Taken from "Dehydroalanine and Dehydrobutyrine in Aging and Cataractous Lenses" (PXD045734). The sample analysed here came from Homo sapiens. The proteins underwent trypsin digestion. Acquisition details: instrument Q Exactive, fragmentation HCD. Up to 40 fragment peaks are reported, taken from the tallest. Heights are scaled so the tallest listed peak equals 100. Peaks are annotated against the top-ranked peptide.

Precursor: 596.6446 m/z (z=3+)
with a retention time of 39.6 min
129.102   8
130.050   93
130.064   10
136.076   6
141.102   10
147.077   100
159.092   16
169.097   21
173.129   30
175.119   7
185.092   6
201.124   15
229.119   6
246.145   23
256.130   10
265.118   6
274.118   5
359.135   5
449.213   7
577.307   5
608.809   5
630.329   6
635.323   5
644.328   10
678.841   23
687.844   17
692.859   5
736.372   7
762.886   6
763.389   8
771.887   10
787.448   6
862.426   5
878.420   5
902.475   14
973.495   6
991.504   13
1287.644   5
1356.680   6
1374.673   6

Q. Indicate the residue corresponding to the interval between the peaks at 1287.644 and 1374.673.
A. The interval measures 87.029 and matches serine (S), residue mass 87.032.

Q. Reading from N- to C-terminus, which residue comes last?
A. Glutamine, written Q.

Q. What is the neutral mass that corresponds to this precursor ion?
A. 1786.912 Da, i.e. (m/z − 1.00728) × 3.

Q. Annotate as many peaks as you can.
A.
m/z 147.077: y1
m/z 246.145: y2
m/z 449.213: b3
m/z 577.307: b4
m/z 787.448: b6
m/z 902.475: b7
m/z 608.809: b10^2
m/z 1287.644: b11
m/z 644.328: b11^2
m/z 1374.673: b12
m/z 687.844: b12^2
m/z 736.372: b13^2
m/z 771.887: b14^2
m/z 130.050: y1-NH3
m/z 229.119: y2-NH3
m/z 635.323: b11-H2O^2
m/z 1356.680: b12-H2O
m/z 678.841: b12-H2O^2
m/z 762.886: b14-H2O^2
m/z 265.118: a2
m/z 141.102: int. PA-CO
m/z 169.097: int. PA
m/z 185.092: int. SP
m/z 256.130: int. ASP
m/z 359.135: int. DWG
m/z 136.076: imm. Y
m/z 159.092: imm. W
m/z 763.389: b14-H2O^2 13C

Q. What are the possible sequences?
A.
1. EYRKPIDWGAASPAVQ (98%)

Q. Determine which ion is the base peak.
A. The identity of the m/z 147.077 peak is y1: the last residue (Q), charge 1+.

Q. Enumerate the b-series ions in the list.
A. b3, b4, b6, b7, b10, b11, b12, b13 and b14.

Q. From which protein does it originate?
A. Gamma-crystallin S (CRYGS, P22914), residues 156 to 171.

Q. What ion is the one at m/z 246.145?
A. The peak at m/z 246.145 comes from y2, that is, the last 2 residues (VQ), charge 1+.